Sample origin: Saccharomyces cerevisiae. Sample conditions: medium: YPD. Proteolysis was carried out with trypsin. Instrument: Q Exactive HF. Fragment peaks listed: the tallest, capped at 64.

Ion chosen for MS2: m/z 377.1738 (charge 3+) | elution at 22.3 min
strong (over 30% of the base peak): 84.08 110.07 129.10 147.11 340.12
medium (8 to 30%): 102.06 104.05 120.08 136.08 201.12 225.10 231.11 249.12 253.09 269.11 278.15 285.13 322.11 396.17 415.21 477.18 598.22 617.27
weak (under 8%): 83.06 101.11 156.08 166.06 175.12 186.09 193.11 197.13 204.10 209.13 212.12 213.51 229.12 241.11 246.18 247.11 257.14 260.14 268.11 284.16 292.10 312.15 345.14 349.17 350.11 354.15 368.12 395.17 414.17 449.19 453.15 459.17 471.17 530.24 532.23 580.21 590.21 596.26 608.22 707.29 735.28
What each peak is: imm. H 110.07, imm. K-NH3 84.08, y_1-H2O 129.10, y_1 147.11, internal HSD 340.12, imm. F 120.08, internal HSD-H2O 322.11, imm. M 104.05, a_2 201.12, internal EFH-H2O 396.17, imm. E 102.06, y_3 415.21, y_2 278.15, y_5 617.27, internal HSDH 477.18, b_2 229.12, y_4 530.24, internal SDHM 471.17, internal EFH 414.17, imm. K 101.11, y_2-H2O 260.14
Best match: VEFHSDHMK (confidence 0.90)
Mods: none
Formula: C49H72N14O15S
Monoisotopic mass: 1128.5022 Da
Error: -2.3 ppm
Backbone bonds with an ion: 6 of 8
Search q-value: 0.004
From protein: Pyruvate decarboxylase isozyme 1 (PDC1, P06169)
Specificity: one end was not made by the enzyme
Order taken from the database: V1-E2, F3-H4